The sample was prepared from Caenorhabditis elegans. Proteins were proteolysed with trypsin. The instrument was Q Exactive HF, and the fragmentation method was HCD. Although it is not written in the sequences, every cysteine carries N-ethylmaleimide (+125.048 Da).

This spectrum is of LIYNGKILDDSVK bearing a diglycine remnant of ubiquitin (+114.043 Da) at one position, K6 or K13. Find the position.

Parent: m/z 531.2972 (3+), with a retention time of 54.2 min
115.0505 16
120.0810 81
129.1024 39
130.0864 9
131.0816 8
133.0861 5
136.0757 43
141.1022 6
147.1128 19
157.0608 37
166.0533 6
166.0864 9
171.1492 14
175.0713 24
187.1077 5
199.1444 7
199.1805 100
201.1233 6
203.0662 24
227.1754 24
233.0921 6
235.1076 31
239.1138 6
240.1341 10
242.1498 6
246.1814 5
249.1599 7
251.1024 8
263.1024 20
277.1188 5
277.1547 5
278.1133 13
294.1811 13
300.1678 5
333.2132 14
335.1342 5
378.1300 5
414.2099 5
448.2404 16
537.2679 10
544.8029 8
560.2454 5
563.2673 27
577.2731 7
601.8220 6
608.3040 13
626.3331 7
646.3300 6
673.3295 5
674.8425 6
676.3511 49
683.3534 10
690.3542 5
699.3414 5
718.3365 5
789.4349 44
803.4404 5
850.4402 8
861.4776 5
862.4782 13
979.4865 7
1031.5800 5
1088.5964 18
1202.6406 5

Result: site K6, LIYNGK[+114.0429]ILDDSVK. The ions y5 at 563.2673, y6 at 676.3511 and y7 at 789.4349 fit K6 and not K13.

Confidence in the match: near certain
Fragment assignments: 129.1024: y1-H2O, 130.0864: y1-NH3, 136.0757: Imm-Y, 147.1128: y1, 175.0713: int(DS-CO), 187.1077: int(SV), 199.1805: a2, 203.0662: int(DS), 227.1754: b2, 246.1814: y2, 249.1599: int(IY-CO), 277.1547: int(IY), 278.1133: int(YN), 300.1678: int(GK[+114.0429]), 333.2132: y3, 335.1342: int(YNG), 414.2099: int(NGK[+114.0429]), 448.2404: y4, 544.8029: y9++, 563.2673: y5, 577.2731: int(YNGK[+114.0429]), 601.8220: y10++, 674.8425: y11-NH3++, 676.3511: y6, 683.3534: y11++, 789.4349: y7, 803.4404: b6, 1031.5800: y8, 1088.5964: y9, 1202.6406: y10